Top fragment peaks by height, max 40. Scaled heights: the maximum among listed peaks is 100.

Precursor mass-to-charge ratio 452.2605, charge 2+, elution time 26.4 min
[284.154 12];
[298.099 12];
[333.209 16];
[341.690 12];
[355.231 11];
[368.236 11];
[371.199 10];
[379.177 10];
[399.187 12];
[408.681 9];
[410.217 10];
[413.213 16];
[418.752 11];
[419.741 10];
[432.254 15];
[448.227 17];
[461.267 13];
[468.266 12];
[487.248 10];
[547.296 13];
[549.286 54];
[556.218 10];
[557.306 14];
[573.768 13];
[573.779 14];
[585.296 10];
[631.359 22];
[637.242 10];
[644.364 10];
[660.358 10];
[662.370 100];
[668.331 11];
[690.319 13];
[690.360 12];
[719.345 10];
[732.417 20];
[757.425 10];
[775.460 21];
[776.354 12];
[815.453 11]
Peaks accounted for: 333.209: y3; 549.286: y5; 662.370: y6; 775.460: y7; 355.231: b3; 644.364: y6-H2O
Interpretation: (cam)-AIITDSVK
Chance of being right: 0.85
Lower-ranked matches: anything else 0.15
Modifications: carbamidomethylation on the N-terminus
Calculated monoisotopic mass: 902.5073 Da
Mass error: -0.9 ppm
Explained intensity: 34%
Bond coverage: 4 of 7
Measured neutral mass: 902.506 Da

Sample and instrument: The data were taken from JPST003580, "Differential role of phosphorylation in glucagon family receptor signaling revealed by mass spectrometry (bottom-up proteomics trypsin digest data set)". Organism(s): Homo sapiens. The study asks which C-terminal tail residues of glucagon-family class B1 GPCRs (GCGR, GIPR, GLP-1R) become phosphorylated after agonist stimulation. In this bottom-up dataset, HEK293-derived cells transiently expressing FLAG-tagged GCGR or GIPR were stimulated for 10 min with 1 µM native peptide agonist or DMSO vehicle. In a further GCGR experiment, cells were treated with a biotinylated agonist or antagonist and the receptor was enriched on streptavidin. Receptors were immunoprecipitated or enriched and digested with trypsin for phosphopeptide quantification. Sample conditions: strain: FreeStyle 293-F; material: cells; treatment: glucagon (1-29); dose: 1 µM; time: 10 min. Cleaved with trypsin.